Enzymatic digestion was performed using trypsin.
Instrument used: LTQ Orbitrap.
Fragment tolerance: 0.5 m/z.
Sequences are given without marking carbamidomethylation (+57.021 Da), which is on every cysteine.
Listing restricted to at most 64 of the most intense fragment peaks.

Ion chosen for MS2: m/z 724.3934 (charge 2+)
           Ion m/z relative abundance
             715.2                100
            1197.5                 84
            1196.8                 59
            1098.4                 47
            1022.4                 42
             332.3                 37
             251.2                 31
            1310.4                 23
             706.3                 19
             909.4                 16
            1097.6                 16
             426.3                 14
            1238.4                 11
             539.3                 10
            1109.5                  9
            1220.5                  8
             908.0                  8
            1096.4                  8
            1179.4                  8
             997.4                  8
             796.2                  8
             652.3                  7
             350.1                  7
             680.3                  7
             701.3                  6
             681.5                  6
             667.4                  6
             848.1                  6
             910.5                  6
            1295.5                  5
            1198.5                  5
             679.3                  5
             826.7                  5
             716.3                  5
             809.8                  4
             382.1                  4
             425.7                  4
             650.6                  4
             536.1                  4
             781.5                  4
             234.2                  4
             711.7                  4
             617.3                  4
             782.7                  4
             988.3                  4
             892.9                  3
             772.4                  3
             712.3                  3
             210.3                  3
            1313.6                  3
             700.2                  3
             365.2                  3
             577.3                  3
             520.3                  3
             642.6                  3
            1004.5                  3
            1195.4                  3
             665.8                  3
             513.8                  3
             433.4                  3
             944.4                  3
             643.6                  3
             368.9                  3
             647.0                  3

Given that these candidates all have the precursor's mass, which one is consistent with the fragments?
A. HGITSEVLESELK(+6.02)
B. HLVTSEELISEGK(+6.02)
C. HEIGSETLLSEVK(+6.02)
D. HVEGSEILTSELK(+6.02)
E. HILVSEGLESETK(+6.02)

B fits best. In terms of matched b and y ions, the counts are 3 for A, 18 for B, 3 for C, 4 for D and 8 for E.

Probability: 0.99
Annotated peaks:
251.2  b2+
350.1  b3+
426.3  y4+
520.3  b5-H2O+
539.3  y5+
652.3  y6+
715.2  parent-H2O++
796.2  b7+
909.4  b8+
997.4  y9+
1004.5  b9-H2O+
1022.4  b9+
1098.4  y10+
1109.5  b10+
1179.4  y11-H2O+
1197.5  y11+
1198.5  y11+ M+1
1220.5  b11-H2O+
1238.4  b11+
1295.5  b12+